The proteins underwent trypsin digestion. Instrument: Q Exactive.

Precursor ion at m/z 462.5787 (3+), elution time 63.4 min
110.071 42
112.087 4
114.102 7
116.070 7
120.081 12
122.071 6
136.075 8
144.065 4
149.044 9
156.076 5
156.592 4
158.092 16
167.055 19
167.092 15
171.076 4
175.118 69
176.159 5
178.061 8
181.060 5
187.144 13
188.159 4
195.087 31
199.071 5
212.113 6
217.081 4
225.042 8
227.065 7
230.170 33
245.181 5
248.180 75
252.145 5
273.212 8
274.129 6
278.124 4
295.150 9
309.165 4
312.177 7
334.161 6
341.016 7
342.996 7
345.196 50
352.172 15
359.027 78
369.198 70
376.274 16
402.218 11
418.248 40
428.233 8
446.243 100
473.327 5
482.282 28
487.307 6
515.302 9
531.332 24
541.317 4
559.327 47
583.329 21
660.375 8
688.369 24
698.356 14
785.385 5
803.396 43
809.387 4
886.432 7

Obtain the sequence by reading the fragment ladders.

Precursor neutral mass is 1384.714 Da (m/z 462.5787, charge state 3+).

y ladder (C-terminus first), start = water + proton (19.018):
y1 175.118: +156.100 = R
y2 312.177: +137.059 = H
y3 369.198: +57.021 = G
y4 482.282: +113.084 = L/I
y5 583.329: +101.047 = T
y6 698.356: +115.027 = tentatively D
From the end of the y ladder to the whole peptide (MH+): 687.37 = a gap (residues unknown)

b series, read from the N-terminus, starting from a proton (1.007):
b1 345.196: +344.189 = D with the terminal +229.16
b2 446.243: +101.047 = T
b3 559.327: +113.084 = L/I
b4 688.369: +129.042 = E
b5 803.396: +115.027 = tentatively D

From these steps alone: [TMT6plex]-DTLE<gap 115.027>TLGHR. L = Leu or Ile.

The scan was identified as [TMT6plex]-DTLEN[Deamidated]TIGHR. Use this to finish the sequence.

115.027 Da is N[Deamidated], whose residues add up to 115.027.
Total: 1384.715 Da calculated, 1384.714 Da from the precursor.

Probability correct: 99%
Fragment matches: 110.071 H immonium, 112.087 R-17 immonium, 156.592 y2^2+, 158.092 y1-17, 167.092 int. GH-28, 175.118 y1, 195.087 int. GH, 199.071 int. N[Deamidated]T-18, 217.081 int. N[Deamidated]T, 230.170 whole tag, 295.150 y2-17, 312.177 y2, 345.196 b1, 352.172 y3-17, 369.198 y3, 418.248 a2, 428.233 b2-18, 446.243 b2, 482.282 y4, 531.332 a3, 541.317 b3-18, 559.327 b3, 583.329 y5, 660.375 a4, 688.369 b4, 698.356 y6, 785.385 b5-18, 803.396 b5, 809.387 y7-18, 886.432 b6-18